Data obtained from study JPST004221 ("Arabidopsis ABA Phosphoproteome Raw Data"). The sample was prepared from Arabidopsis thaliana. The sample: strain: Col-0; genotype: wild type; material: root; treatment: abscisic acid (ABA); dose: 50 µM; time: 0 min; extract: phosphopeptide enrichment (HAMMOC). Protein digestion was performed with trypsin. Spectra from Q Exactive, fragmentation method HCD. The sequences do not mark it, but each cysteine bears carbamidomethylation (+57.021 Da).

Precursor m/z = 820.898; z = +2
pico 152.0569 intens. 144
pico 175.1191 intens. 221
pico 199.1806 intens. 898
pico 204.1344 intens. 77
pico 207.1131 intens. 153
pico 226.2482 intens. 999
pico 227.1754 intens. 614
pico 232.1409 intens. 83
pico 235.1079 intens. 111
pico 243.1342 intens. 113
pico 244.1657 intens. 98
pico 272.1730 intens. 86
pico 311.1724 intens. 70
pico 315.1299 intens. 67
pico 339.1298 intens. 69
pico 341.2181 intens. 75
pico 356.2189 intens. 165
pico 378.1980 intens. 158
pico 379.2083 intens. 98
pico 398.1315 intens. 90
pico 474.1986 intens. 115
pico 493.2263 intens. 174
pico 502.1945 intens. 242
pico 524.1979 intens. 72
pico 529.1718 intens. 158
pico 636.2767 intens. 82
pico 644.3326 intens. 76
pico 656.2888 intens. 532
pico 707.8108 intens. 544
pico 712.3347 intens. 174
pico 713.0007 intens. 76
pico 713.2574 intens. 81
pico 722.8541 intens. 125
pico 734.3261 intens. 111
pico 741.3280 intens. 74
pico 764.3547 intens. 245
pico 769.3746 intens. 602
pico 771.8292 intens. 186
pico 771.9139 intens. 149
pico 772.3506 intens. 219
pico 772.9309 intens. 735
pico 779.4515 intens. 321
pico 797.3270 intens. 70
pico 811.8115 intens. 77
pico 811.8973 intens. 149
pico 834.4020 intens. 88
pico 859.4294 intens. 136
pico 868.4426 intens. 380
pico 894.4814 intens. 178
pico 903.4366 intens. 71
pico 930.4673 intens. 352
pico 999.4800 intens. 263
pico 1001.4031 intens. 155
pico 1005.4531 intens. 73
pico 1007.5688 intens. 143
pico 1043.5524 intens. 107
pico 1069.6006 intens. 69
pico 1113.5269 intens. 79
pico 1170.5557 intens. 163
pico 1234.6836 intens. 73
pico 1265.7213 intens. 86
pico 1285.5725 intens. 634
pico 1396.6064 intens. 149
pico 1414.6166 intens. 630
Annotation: y(2) 204.1344; y(4) 378.1980; y(5) 493.2263; y(6) 656.2888; y(7) 769.3746; y(8) 868.4426; y(9) 999.4800; y(10) 1113.5269; y(11) 1170.5557; y(12) 1285.5725; y(13) 1414.6166; y(13)++ 707.8108; y(14)++ 764.3547; b(2) 227.1754; b(3) 356.2189; y(13)-H2O 1396.6064; a(2) 199.1806; precursor-H2O++ 811.8973; internal LE 243.1342
Proposed peptide: ILEN[Deamidated]GNMVIYDSSGK
Certainty: 99%
Modified residues: deamidation on N4
Monoisotopic mass: 1639.7763 Da
Cleavages seen: 12 of 14
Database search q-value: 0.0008
Protein: EP1-like glycoprotein 3 (At1g78850, Q9ZVA4)
Residues: 138-152
Protein's organism: Arabidopsis thaliana
Neutral mass: 1639.781 Da
Order not fixed by the main ion series: G14-K15